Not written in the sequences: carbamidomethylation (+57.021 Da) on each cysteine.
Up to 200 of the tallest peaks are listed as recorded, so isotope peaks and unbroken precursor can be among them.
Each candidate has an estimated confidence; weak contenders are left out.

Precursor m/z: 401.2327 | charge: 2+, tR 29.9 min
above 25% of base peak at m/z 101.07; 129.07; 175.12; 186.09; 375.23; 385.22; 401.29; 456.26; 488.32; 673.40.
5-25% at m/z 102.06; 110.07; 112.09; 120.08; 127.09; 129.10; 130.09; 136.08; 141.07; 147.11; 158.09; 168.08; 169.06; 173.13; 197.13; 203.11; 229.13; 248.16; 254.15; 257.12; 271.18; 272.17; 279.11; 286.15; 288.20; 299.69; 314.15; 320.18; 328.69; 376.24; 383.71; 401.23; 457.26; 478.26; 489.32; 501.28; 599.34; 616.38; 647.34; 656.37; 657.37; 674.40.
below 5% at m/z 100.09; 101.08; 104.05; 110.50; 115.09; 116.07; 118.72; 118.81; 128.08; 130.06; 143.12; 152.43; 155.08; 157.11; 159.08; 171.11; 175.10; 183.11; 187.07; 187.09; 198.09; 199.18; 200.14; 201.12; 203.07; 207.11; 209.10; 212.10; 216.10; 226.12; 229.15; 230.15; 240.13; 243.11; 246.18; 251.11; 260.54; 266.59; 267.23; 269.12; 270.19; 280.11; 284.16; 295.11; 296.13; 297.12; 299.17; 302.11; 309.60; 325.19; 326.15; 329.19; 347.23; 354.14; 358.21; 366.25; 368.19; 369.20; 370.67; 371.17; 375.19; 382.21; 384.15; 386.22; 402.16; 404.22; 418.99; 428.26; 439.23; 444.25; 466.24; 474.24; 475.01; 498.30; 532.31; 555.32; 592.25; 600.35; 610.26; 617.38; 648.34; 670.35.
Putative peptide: GAGQISIR (confidence 99%)
PTMs: none; Theoretical neutral mass: 800.4505 Da; Mass error: +0.5 ppm; Share of listed intensity explained: 54%; Bond coverage: 6 of 7; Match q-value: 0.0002; Precursor neutral mass: 800.451 Da
Explained peaks: 175.12 is y1, 288.20 is y2, 375.23 is y3, 488.32 is y4, 616.38 is y5, 673.40 is y6, 129.07 is b2, 186.09 is b3, 314.15 is b4, 157.11 is y1-H2O, 270.19 is y2-H2O, 271.18 is y2-NH3, 358.21 is y3-NH3, 299.69 is y5-H2O^2+, 656.37 is y6-NH3, 328.69 is y6-NH3^2+, 168.08 is b3-H2O, 296.13 is b4-H2O, 297.12 is b4-NH3, 101.07 is a2, 158.09 is a3, 286.15 is a4, 401.23 is prec^2+, 173.13 is int IS-CO, 183.11 is int IS-H2O, 201.12 is int IS, 257.12 is int AGQ, 299.17 is int GQI, 112.09 is immonium R-NH3, 187.09 is b3 isotope, 376.24 is y3 isotope, 489.32 is y4 isotope, 674.40 is y6 isotope

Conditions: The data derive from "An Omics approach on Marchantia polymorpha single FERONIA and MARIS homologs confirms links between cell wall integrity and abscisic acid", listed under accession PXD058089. The sample was taken from Marchantia polymorpha. Sample details: run type: fraction series; material: thallus with rhizoids; pooled conditions: Tak-1, Tak-2, Mpfer-1, Mpmri-1; extract: strong cation exchange fractionation; fraction: SCX fraction 8. The enzyme used for digestion was trypsin. Instrument used: Q Exactive Plus. Fragmentation used: HCD.